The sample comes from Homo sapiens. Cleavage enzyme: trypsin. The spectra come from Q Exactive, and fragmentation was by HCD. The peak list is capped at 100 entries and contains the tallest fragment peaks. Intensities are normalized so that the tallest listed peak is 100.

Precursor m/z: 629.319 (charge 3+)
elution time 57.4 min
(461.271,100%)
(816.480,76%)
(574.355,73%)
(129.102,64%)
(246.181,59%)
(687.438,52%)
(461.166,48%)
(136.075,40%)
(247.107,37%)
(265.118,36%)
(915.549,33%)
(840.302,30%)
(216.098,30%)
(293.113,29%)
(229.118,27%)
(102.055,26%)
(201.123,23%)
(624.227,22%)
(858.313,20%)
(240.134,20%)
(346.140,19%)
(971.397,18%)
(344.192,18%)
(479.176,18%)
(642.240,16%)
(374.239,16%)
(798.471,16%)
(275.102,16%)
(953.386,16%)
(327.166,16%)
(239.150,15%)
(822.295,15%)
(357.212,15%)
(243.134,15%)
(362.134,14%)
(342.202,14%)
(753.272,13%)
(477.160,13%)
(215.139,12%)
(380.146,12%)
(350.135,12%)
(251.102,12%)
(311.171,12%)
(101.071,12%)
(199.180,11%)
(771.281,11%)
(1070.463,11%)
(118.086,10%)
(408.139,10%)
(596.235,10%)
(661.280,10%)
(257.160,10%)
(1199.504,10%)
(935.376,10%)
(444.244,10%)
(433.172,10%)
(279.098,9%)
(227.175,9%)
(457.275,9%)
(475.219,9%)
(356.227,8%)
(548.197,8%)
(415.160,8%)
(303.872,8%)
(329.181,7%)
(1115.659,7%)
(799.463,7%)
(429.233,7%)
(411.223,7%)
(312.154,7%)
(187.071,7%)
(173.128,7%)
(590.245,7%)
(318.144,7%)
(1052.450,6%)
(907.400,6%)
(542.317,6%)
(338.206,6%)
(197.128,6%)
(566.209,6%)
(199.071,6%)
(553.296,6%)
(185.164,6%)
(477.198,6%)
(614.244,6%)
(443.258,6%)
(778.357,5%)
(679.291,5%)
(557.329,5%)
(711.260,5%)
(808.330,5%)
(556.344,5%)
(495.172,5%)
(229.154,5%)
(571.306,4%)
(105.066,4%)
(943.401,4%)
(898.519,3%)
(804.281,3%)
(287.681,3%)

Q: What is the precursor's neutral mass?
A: Evaluating 3 × (m/z − 1.00728) gives 1884.935 Da.

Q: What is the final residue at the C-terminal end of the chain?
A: It is valine (V).

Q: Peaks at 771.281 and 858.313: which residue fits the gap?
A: A difference of 87.032 is observed; it matches serine (S), residue mass 87.032.

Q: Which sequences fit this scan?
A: EYADYESLVEIISQKV (99%)

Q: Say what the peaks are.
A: y1 (118.09), y2 (246.18), y3 (374.24), y4 (461.27), y5 (574.36), y5++ (287.68), y6 (687.44), y7 (816.48), y8 (915.55), y10 (1115.66), b2 (293.11), b4 (479.18), b5 (642.24), b6 (771.28), b7 (858.31), b8 (971.40), b9 (1070.46), b10 (1199.50), y2-NH3 (229.15), y3-H2O (356.23), y3-NH3 (357.21), y4-H2O (443.26), y4-NH3 (444.24), y5-H2O (556.34), y5-NH3 (557.33), y7-H2O (798.47), y8-NH3 (898.52), b2-H2O (275.10), b3-H2O (346.14), b4-H2O (461.17), b5-H2O (624.23), b6-H2O (753.27), b7-H2O (840.30), b8-H2O (953.39), b9-H2O (1052.45), a1 (102.06), a2 (265.12), a5 (614.24), a8 (943.40), int(SL-CO) (173.13), int(AD) (187.07), int(II-CO) (199.18), int(SL) (201.12), int(EI-CO) (215.14), int(SQ) (216.10), int(II) (227.18), int(VE) (229.12), int(EI) (243.13), int(DY-CO) (251.10), int(QK) (257.16), int(DY) (279.10), int(ISQ-H2O) (311.17), int(ISQ) (329.18), int(LVE) (342.20), int(SQK) (344.19), int(YAD) (350.14), int(YES-H2O) (362.13), int(YES) (380.15), int(DYE) (408.14), int(ESLV) (429.23), int(ISQK) (457.28), int(DYES) (495.17), immonium Q (101.07), immonium Y (136.08)

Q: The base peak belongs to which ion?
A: m/z 461.271 corresponds to y4, i.e. the last 4 residues (SQKV), charge 1+.

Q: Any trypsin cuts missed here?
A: 1, located after K15.